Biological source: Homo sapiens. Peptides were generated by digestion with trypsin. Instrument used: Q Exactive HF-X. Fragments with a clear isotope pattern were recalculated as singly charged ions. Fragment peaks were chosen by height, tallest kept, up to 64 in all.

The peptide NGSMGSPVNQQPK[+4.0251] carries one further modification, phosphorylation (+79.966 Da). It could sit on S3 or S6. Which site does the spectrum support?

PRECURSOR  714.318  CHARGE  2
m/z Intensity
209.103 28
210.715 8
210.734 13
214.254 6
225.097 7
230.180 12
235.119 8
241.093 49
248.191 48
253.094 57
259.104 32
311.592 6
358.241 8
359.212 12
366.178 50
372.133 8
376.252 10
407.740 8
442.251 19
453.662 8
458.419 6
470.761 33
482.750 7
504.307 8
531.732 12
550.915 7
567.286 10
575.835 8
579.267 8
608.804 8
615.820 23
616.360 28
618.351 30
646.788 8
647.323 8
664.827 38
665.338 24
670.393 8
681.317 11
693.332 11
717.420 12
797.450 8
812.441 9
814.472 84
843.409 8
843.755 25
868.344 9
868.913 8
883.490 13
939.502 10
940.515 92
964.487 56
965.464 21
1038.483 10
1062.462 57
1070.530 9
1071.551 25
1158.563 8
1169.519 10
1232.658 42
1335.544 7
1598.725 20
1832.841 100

A modification at S6 accounts for b3 at 259.104, y9 at 1038.483 and y10 at 1169.519, whereas one at S3 does not. The site turns out to be S6: NGSMGS[+79.9663]PVNQQPK[+4.0251].

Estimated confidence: 99%
Labelled peaks:
230.180: y2-H2O
241.093: b3-H2O
248.191: y2
259.104: b3
358.241: y3-H2O
359.212: y6++
372.133: b4-H2O
376.252: y3
407.740: y7++
442.251: y8-H3PO4++
470.761: y9-H3PO4++
504.307: y4
567.286: int. PVNQQ
618.351: y5
665.338: p-H3PO4++
717.420: y6
797.450: y7-NH3
814.472: y7
883.490: y8-H3PO4
940.515: y9-H3PO4
1038.483: y9
1071.551: y10-H3PO4
1169.519: y10